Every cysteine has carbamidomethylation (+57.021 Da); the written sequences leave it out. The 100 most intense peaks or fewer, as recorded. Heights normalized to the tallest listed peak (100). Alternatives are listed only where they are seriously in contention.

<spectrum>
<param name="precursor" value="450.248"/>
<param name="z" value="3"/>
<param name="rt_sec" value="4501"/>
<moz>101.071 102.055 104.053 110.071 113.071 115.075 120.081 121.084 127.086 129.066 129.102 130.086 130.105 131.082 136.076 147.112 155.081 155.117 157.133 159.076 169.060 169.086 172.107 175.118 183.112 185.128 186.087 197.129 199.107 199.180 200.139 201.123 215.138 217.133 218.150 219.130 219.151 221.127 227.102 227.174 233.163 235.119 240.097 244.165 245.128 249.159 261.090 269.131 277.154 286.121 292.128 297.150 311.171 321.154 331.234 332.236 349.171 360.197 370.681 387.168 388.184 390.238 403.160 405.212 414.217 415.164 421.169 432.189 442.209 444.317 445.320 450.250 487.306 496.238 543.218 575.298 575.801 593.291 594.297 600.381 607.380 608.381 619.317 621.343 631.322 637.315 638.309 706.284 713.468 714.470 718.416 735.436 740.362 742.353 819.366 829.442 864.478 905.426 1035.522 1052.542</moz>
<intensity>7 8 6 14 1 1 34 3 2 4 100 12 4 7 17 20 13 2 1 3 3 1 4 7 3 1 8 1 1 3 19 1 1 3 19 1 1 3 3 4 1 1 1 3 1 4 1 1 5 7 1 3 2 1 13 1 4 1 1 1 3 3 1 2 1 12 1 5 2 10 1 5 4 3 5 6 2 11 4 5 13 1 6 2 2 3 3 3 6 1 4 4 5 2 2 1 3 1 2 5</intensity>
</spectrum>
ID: AKPGMEQYLLAK, 99%
Mods: none
Intensity explained: 58%
Backbone bonds with an ion: 9 of 11
From protein: Sorting nexin-9 (Snx9, Q91VH2)
Location: 212-223
Organism: Mus musculus
Neutral mass: 1347.722 Da
Specificity: one end was not made by the enzyme
Marked peaks:
101.07 → immonium Q
102.06 → immonium E
104.05 → immonium M
129.10 → y1-H2O
130.09 → y1-NH3
130.11 → y1-H2O 13C
136.08 → immonium Y
147.11 → y1
183.11 → b2-NH3
200.14 → b2
201.12 → y2-NH3
218.15 → y2
219.15 → y2 13C
286.12 → internal PGM
331.23 → y3
332.24 → y3 13C
390.24 → internal YLL
403.16 → internal EQY-H2O
405.21 → internal QYL
414.22 → internal KPGM
415.16 → internal PGME
421.17 → internal EQY
444.32 → y4
445.32 → y4 13C
450.25 → precursor 3+
543.22 → internal PGMEQ
575.30 → y10 2+
575.80 → y10 2+ 13C
607.38 → y5
608.38 → y5 13C
706.28 → internal PGMEQY
718.42 → y6-NH3
735.44 → y6
742.35 → b7
864.48 → y7
1035.52 → y9-NH3
1052.54 → y9

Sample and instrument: organism=Mus musculus. Conditions of this sample: strain: Pkd1 flox/flox; Pax8rtTA; TetOCre; material: primary kidney cell culture; extract: anti-Anks3 immunoprecipitate, 75 kDa gel band. enzyme=trypsin. Acquired on Q Exactive Plus.